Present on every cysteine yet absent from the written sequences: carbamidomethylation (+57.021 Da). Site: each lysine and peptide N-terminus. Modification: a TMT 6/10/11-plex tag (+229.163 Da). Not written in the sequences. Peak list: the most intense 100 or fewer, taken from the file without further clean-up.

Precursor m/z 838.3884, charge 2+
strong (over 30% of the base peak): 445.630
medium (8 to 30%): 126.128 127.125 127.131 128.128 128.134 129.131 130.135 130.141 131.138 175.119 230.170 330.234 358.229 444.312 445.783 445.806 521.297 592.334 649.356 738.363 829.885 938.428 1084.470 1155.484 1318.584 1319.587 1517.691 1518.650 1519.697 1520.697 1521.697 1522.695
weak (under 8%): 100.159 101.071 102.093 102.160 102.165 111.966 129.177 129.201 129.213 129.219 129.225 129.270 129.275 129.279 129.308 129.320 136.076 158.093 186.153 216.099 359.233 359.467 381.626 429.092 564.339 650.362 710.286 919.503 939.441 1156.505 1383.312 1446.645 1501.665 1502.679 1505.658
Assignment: QYAGCEYSQQGR
Assignment confidence: 0.99
Chemical formula: C67[13C]4H107N20[15N]O24S | Theoretical neutral mass: 1674.7623 Da | Precursor error: -0.0 ppm | Explained intensity: 52% | Bonds covered: 6 of 11 | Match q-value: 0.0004
Ion assignments:
imm(Q) 101.071
tag reporter 126.128
tag reporter 127.125
tag reporter 127.131
tag reporter 128.128
tag reporter 128.134
tag reporter 129.131
tag reporter 130.135
tag reporter 130.141
tag reporter 131.138
imm(Y) 136.076
y1-NH3 158.093
y1 175.119
whole tag 230.170
a1 330.234
b1 358.229
b1 isotope 359.233
b2 521.297
a3 564.339
b3 592.334
b4 649.356
b4 isotope 650.362
y6 738.363
precursor-NH3++ 829.885
b6 938.428
b7-NH3 1084.470
y10 1155.484
b11 1501.665
b11 isotope 1502.679

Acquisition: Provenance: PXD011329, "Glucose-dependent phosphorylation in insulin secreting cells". The analysed material came from Rattus norvegicus. The sample: strain: INS-1E; material: cell lysate; medium: Krebs-Ringer bicarbonate HEPES buffer; multiplexed conditions: high glucose 16.7 mM and low glucose 2.5 mM at 5, 30 and 60 min. Protease used: trypsin. Note that the instrument was LTQ Orbitrap Elite.